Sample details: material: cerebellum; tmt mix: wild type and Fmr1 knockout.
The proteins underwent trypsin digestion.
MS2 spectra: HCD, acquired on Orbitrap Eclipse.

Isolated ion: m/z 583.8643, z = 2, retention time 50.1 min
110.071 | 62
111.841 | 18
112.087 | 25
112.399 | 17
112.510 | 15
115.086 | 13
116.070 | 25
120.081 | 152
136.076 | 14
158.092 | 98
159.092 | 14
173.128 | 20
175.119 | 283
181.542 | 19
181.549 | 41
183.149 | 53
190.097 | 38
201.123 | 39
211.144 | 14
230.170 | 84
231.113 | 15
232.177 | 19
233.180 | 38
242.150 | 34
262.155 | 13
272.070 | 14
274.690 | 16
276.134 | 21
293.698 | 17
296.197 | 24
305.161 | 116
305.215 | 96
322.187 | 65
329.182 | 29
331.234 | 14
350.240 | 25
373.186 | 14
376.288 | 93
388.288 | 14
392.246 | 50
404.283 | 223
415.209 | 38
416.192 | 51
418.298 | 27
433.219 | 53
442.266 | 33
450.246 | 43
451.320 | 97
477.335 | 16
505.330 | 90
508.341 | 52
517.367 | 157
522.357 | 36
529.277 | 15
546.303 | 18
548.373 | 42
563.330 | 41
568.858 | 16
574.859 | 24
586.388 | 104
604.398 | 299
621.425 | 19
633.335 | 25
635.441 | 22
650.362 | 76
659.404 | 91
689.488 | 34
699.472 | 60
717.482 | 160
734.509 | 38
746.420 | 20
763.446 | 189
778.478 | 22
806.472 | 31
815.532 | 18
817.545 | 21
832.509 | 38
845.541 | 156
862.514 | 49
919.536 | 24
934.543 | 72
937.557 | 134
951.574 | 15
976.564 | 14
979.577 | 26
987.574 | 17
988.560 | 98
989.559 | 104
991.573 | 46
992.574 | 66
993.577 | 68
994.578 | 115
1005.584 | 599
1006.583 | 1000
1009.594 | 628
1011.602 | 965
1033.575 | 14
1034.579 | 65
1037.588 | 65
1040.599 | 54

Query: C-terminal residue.
Arginine, i.e. R.

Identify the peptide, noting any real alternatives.
[TMTpro]-VLSLQFR, probability 0.99

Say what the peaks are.
y1+ at 175.12, y2+ at 322.19, y3+ at 450.25, y4+ at 563.33, y5+ at 650.36, y6+ at 763.45, b1+ at 404.28, b2+ at 517.37, b3+ at 604.40, b4+ at 717.48, b5+ at 845.54, y1-NH3+ at 158.09, y2-NH3+ at 305.16, y3-NH3+ at 433.22, y4-NH3+ at 546.30, y5-NH3+ at 633.34, y6-NH3+ at 746.42, b3-H2O+ at 586.39, b4-H2O+ at 699.47, a1+ at 376.29, a4+ at 689.49, a5+ at 817.55, precursor-H2O++ at 574.86, SLQ internal at 329.18, LSLQ internal at 442.27, imm. R-NH3 at 112.09, imm. F at 120.08, cleaved tag at 305.22

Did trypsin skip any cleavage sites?
Missed cleavages: none.